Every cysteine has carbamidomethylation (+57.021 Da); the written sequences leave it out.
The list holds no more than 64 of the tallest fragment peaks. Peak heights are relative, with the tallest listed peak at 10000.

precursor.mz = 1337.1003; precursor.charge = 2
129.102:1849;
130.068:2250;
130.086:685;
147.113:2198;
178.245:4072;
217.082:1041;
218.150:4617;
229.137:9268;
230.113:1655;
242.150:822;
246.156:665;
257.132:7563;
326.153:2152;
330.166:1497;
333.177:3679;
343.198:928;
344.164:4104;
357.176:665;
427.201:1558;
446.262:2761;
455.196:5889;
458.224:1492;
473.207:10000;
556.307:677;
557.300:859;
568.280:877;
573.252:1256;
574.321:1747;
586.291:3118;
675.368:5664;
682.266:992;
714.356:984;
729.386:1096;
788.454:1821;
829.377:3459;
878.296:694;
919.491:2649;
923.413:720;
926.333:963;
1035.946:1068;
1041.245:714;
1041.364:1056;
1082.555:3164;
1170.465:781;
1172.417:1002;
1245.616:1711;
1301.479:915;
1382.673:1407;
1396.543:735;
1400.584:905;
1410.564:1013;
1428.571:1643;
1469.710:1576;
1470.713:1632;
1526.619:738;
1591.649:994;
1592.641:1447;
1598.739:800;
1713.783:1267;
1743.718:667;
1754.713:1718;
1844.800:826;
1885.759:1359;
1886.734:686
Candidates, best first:
  [Delta:H(2)C(2)]-VMSELQDMDESHYYMITQLDAK [85%]
  something unlisted [15%]
Precursor mass error: +2.0 ppm | Matched intensity: 83% | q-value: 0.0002 | Precursor neutral mass: 2672.186 Da | Residues whose order the peaks leave open: V1-M2
Peak annotations:
  129.102 y1-H2O
  130.086 y1-NH3
  147.113 y1
  217.082 int. SE
  218.150 y2
  229.137 a2
  230.113 int. TQ
  242.150 int. LQ
  257.132 b2
  326.153 b3-H2O
  330.166 int. SEL
  333.177 y3
  343.198 int. ITQ
  344.164 b3
  357.176 int. LQD
  446.262 y4
  455.196 b4-H2O
  458.224 int. SELQ
  473.207 b4
  556.307 y5-H2O
  557.300 y5-NH3
  568.280 b5-H2O
  574.321 y5
  586.291 b5
  675.368 y6
  714.356 b6
  788.454 y7
  829.377 b7
  919.491 y8
  1035.946 y17-NH3++
  1082.555 y9
  1245.616 y10
  1382.673 y11
  1400.584 a12
  1410.564 b12-H2O
  1428.571 b12
  1469.710 y12
  1470.713 y12 13C
  1591.649 b13
  1592.641 b13 13C
  1598.739 y13
  1713.783 y14
  1754.713 b14
  1885.759 b15

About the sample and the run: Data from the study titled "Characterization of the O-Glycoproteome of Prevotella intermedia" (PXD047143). Derived from Prevotella intermedia ATCC 25611 = DSM 20706. Experimental condition: strain: ATCC 25611. The digesting enzyme was trypsin. The peptides were measured on Orbitrap Fusion Lumos.